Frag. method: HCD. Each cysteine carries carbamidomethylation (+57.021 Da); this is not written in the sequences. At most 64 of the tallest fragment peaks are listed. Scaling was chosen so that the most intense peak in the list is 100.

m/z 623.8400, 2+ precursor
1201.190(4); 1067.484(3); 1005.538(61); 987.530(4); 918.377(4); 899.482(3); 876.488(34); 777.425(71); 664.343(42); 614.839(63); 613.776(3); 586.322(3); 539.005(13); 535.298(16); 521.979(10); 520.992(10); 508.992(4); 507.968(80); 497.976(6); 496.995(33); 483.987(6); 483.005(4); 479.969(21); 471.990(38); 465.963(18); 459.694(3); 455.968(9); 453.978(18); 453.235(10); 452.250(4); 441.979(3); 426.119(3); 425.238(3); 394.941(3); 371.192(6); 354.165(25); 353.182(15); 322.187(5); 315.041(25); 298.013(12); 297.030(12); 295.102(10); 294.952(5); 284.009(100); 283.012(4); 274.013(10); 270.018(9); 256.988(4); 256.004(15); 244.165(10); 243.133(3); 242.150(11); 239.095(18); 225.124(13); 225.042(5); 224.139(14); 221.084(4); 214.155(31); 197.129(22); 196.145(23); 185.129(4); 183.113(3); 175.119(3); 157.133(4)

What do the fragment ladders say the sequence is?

The precursor is at m/z 623.8400, its charge is 2+, and its neutral mass is 1245.665 Da.

y ladder (C-terminus first), start = water + proton (19.018):
y1 175.119: +156.101 = R
y2 322.187: +147.068 = F
y4 535.298: +213.111 = possibly G + R, or N + V
y5 664.343: +129.045 = E
y6 777.425: +113.082 = L/I
y7 876.488: +99.063 = V
y8 1005.538: +129.050 = E
Subtract the last y ion from the whole peptide (MH+): 241.13 = possibly L/I + Q

b ions read from the N-terminal end; the starting point is a proton (1.007):
b2 242.150: +241.143 = possibly L/I + Q
b3 371.192: +129.042 = E

Partial sequence: [241.143]EVLE[213.111]FR. Mass does not tell L from I, so L stands for either.

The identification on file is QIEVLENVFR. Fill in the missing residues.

Gap 241.143 -> QI (241.143)
Gap 213.111 -> NV (213.111)
Total: 1245.672 Da calculated, 1245.665 Da from the precursor.

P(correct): 90%
Labelled peaks:
175.119  y1 +R
322.187  y2 +F
535.298  y4 +NV
664.343  y5 +E
777.425  y6 +L
876.488  y7 +V
1005.538  y8 +E
242.150  b2 +QI
371.192  b3 +E
987.530  y8-18
224.139  b2-18
225.124  b2-17
353.182  b3-18
354.165  b3-17
452.250  b4-18
453.235  b4-17
214.155  a2
614.839  precursor-18^2+
243.133  int. IE